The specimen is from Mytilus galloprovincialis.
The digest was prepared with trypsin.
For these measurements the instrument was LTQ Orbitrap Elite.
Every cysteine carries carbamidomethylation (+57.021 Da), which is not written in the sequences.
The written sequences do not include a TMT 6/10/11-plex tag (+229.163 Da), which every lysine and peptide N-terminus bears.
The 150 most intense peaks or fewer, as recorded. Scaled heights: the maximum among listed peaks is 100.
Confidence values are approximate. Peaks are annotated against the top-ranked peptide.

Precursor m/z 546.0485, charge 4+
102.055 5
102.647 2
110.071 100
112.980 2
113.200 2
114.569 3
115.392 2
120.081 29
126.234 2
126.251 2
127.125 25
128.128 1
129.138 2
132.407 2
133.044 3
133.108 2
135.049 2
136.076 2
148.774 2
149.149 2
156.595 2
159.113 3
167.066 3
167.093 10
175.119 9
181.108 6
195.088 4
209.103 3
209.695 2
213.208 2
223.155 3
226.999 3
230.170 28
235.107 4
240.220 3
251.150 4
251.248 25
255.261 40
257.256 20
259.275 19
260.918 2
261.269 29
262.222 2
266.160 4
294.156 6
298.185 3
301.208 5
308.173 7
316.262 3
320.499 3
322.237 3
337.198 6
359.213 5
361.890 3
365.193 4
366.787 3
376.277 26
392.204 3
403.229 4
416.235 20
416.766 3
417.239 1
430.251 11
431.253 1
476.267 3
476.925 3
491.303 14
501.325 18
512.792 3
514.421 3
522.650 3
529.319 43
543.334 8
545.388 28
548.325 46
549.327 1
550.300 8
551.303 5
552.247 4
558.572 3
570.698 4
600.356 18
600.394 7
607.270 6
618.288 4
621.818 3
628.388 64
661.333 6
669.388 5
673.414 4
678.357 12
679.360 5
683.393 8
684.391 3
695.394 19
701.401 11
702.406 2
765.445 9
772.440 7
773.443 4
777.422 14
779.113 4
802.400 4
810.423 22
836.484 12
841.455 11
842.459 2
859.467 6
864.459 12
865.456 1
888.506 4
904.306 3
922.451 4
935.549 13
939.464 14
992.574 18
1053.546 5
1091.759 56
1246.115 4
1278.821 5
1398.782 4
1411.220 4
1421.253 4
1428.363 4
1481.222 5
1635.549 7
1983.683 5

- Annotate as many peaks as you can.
  376.28 y1 +K, 491.30 y2 +D, 548.33 y3 +G, 695.39 y4 +F, 810.42 y5 +D, 939.46 y6 +E, 359.21 b1 +E, 416.24 b2 +G, 529.32 b3 +I, 628.39 b4 +V, 765.45 b5 +H, 836.48 b6 +A, 935.55 b7 +V, 992.57 b8 +G, 501.33 a3, 600.39 a4, 167.09 GH-28 internal, 181.11 HA-28 internal, 195.09 GH internal, 209.10 HA internal, 223.16 HL-28 internal, 251.15 HL internal, 294.16 VGH internal, 308.17 VHA internal, 365.19 HAVG internal, 102.06 Imm-E, 110.07 Imm-H, 120.08 Imm-F, 230.17 cleaved tag, 127.13 tag reporter, 128.13 tag reporter, 129.14 tag reporter, 417.24 b2 isotope, 549.33 y3 isotope

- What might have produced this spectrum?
  EGIVHAVGHLEDFGDK (0.99)

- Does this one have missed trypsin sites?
  Zero missed sites.

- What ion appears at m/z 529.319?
  The signal at m/z 529.319 is annotated b3: the first 3 residues (EGI), charge 1+.

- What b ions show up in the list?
  b1, b2, b3, b4, b5, b6, b7 and b8.